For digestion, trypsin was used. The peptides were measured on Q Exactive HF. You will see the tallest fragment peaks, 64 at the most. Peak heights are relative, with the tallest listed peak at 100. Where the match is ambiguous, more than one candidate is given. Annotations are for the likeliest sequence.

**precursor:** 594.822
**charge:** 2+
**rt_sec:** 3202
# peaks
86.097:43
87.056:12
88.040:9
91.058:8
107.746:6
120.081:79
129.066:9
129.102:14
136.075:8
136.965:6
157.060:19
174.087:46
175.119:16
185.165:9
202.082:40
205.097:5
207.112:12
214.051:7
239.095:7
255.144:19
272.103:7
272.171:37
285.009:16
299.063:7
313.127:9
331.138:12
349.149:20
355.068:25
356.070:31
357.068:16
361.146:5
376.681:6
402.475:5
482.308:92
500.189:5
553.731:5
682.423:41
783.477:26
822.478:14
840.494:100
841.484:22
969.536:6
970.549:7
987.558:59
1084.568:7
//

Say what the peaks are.
840.494 → y8
482.308 → y4
120.081 → imm F
987.558 → y9
174.087 → a2
86.097 → imm L/I
682.423 → y6
202.082 → b2
272.171 → y2
783.477 → y7
349.149 → b3
255.144 → y2-NH3
175.119 → y1
822.478 → y8-H2O
87.056 → a1
331.138 → b3-H2O
205.097 → FG internal

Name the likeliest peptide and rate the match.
{"NSFGTSLPIPR": "99%"}

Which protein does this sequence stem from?
Uncharacterized protein (ASPBRDRAFT_52813, A0A1L9UTF4), residues 76 to 86.